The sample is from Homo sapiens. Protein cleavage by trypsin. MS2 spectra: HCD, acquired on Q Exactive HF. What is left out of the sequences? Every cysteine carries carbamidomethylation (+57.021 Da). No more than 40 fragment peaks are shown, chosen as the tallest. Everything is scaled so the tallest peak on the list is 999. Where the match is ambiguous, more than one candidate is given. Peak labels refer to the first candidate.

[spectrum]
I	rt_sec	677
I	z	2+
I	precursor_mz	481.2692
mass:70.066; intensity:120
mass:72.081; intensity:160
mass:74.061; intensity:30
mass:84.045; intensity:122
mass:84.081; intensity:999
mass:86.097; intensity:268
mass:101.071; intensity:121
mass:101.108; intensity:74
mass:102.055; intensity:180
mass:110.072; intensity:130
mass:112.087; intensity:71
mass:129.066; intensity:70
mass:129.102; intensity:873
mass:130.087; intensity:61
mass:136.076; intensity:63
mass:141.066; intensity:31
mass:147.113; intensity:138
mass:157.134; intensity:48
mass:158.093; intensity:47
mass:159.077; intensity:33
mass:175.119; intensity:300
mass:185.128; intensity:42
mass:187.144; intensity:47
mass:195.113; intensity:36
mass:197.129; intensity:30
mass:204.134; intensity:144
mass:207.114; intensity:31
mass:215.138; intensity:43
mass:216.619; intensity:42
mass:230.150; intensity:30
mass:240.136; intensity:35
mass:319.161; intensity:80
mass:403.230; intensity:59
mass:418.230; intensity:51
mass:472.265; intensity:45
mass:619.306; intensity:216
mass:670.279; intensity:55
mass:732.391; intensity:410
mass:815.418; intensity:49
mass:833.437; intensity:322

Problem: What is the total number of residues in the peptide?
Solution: Number of residues: 8.

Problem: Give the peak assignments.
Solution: 72.081 [V immonium]; 74.061 [T immonium]; 84.045 [E-H2O immonium]; 84.081 [K-NH3 immonium]; 86.097 [L/I immonium]; 101.108 [a1]; 102.055 [E immonium]; 112.087 [R-NH3 immonium]; 158.093 [y1-NH3]; 175.119 [y1]; 230.150 [b2]; 403.230 [y3]; 472.265 [parent-H2O++]; 619.306 [y5]; 732.391 [y6]; 833.437 [y7]

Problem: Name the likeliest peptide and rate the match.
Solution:
#1 KTLSEVER [0.99]